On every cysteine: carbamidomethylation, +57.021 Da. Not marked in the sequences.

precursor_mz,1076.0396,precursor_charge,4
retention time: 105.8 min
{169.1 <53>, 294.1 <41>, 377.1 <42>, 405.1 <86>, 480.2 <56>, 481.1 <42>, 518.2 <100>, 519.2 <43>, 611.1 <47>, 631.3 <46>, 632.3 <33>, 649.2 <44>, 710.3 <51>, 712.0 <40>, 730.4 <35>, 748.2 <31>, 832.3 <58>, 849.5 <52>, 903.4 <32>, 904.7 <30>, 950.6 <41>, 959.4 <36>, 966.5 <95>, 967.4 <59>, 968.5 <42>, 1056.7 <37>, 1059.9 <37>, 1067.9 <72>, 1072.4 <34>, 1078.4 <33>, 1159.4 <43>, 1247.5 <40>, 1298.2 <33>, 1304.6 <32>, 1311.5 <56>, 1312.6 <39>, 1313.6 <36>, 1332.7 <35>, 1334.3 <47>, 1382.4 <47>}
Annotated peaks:
294.1  y2 +M[Oxidation]K
480.2  y3 +W
611.1  y4 +M
710.3  y5 +V
966.5  y8 +GAQ
1311.5  y11 +SEE
649.2  b6
849.5  b8 +VT
1332.7  b24^2
631.3  b6-H2O
730.4  b7-H2O
967.4  y8 13C
1312.6  y11 13C
First choice: EPPVLIVTPLEDQQVFVGDRVEMAVEVSEEGAQVMWM[Oxidation]K (90%)
Modified residues: oxidation on M37 | Precursor error: +4.4 ppm | Bond coverage: 9 of 37 | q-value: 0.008 | Protein: Myosin-binding protein C, fast-type (MYBPC2, Q14324) | Order not shown by the fragments: E1-I6, V7-T8, P9-A24, V25-V27, S28-E30, G31-Q33, M37-K38

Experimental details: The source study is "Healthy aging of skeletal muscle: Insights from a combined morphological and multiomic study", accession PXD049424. Sample organism: Homo sapiens. Conditions of this sample: material: skeletal muscle biopsy; clinical group: healthy (no neuromuscular disorder); extract: whole tissue protein lysate, tryptic digest. The peptides result from digestion with trypsin. Note that the data were acquired on Orbitrap Fusion Lumos with HCD fragmentation. Low-resolution MS/MS; allow 0.5 m/z on fragment masses.